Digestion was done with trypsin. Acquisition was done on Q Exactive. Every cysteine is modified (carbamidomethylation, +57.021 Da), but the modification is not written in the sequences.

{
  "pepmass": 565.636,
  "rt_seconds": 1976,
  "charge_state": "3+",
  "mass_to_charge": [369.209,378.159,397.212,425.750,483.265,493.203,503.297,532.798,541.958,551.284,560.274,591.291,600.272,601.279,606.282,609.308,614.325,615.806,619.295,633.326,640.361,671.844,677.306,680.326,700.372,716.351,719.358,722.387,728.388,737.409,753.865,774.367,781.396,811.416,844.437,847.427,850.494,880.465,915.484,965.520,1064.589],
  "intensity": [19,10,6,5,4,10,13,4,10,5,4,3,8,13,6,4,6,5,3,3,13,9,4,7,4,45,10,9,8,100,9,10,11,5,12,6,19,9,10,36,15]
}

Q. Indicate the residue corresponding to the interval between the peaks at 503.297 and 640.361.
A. Delta = 137.064; match: histidine (H) (residue mass 137.059).

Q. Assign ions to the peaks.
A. 503.30 = y4+; 640.36 = y5+; 737.41 = y6+; 369.21 = y6++; 850.49 = y7+; 425.75 = y7++; 965.52 = y8+; 483.27 = y8++; 1064.59 = y9+; 532.80 = y9++; 614.33 = y10++; 671.84 = y11++; 728.39 = y12++; 541.96 = y14+++; 397.21 = internal PALD; 560.27 = internal PALDY

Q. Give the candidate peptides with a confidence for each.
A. APALDYVDIPHSQIR - 99%